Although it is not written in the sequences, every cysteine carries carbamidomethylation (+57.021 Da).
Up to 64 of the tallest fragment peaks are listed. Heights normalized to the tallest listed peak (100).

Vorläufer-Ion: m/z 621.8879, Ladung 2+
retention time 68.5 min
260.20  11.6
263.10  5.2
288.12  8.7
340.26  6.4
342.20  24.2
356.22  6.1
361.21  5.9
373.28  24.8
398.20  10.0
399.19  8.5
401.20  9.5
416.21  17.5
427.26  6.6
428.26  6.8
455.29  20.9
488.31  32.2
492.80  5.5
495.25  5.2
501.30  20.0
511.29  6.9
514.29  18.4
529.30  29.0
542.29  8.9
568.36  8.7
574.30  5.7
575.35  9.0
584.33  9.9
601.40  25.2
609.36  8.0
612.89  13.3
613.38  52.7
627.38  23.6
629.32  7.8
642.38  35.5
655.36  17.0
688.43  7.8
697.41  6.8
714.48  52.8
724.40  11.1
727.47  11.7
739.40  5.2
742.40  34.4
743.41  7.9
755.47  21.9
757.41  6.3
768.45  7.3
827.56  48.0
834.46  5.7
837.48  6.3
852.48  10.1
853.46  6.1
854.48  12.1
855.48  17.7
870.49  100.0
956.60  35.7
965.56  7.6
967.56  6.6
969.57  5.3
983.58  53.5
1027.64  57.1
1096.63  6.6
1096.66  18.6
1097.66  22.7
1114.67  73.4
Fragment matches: y2+ 260.20, y3+ 373.28, y4+ 488.31, y5+ 601.40, y6+ 714.48, y7+ 827.56, y8+ 956.60, y9+ 1027.64, y10+ 1114.67, b4+ 416.21, b5+ 529.30, b6+ 642.38, b7+ 755.47, b8+ 870.49, b9+ 983.58, b10+ 1096.66, b4-H2O+ 398.20, b4-NH3+ 399.19, b5-H2O+ 511.29, b8-H2O+ 852.48, b8-NH3+ 853.46, b9-H2O+ 965.56, a5+ 501.30, a7+ 727.47, parent-H2O++ 612.89, parent-NH3++ 613.38, internal SAE 288.12, internal ILL 340.26, internal LLS[+27.9949] 342.20, internal EIL 356.22, internal SAEI 401.20, internal ILLS[+27.9949] 455.29, b10+ 13C 1097.66
Best hit: KSAEILLS[+27.9949]LLK
Match probability: 0.90
Mods: formylation on S8 | Molecular formula: C57H103N13O17 | Mass error: +1.4 ppm | Share of listed intensity explained: 75% | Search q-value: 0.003

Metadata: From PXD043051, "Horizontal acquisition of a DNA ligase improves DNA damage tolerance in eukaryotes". Sample origin: Adineta vaga. The sample: material: whole animal soluble protein extract. Digestion: trypsin. MS instrument: timsTOF Pro.